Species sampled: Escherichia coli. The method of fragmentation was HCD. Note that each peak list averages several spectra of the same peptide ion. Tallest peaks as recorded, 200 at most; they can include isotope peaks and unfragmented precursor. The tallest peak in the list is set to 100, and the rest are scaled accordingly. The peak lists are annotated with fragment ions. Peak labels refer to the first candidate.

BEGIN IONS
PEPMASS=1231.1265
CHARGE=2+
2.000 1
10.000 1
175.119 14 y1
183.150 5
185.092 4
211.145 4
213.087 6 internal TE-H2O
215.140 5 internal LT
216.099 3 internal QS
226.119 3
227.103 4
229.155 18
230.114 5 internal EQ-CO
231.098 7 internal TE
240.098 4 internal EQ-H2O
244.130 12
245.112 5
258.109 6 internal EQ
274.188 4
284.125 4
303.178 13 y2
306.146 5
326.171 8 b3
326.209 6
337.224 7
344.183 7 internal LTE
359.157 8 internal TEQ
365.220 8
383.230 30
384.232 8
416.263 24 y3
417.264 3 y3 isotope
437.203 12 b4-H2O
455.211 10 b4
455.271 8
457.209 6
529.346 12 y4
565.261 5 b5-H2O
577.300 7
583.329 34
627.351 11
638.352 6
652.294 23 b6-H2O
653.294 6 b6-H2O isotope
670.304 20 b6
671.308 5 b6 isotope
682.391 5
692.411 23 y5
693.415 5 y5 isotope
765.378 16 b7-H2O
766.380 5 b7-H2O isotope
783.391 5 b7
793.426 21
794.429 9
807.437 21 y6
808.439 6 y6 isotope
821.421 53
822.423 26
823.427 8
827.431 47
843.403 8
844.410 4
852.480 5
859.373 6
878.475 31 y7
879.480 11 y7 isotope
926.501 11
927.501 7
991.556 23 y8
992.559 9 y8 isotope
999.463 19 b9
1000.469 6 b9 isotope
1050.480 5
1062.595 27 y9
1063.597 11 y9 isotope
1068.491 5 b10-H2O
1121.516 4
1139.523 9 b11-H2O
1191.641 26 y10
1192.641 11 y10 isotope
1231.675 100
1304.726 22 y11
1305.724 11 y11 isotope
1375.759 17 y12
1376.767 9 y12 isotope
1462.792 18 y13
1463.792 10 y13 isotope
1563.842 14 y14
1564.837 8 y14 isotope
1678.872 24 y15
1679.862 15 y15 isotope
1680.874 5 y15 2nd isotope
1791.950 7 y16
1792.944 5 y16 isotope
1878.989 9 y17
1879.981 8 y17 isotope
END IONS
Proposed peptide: Q[-17.0265]LTEQSLDTSALEALADYIIQR - almost certain, 99%
Mods: cyclisation to pyroglutamate on Q1
Elemental formula: C107H173N27O39
Explained intensity: 56%
Backbone bonds with an ion: 19 of 21
Stretches of unproven order: Q1-T3